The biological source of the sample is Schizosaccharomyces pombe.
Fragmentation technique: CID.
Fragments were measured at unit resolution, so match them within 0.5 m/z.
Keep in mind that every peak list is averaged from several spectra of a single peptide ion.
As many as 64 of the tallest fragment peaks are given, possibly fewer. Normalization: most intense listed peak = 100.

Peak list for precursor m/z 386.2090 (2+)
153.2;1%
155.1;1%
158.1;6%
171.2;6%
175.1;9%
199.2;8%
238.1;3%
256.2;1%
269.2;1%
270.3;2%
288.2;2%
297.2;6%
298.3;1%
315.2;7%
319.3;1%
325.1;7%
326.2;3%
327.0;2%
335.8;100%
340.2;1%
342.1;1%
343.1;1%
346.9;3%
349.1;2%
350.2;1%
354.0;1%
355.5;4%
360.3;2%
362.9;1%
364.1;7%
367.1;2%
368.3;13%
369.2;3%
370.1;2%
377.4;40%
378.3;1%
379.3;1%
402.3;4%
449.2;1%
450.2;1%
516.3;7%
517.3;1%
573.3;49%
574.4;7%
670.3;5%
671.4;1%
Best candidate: TPGNNIR (confidence 0.99)
Molecular formula: C31H54N12O11; Calculated mass: 770.4035 Da; Order not shown by the fragments: none
Identified fragments: {"y1-NH3": 158.1, "a2": 171.2, "y1": 175.1, "b2": 199.2, "b3-H2O": 238.1, "y2": 288.2, "y6(2+)": 335.8, "prec-H2O(2+)": 377.4, "y3": 402.3, "y4": 516.3, "y4 13C": 517.3, "y5": 573.3, "y5 13C": 574.4, "y6": 670.3, "y6 13C": 671.4}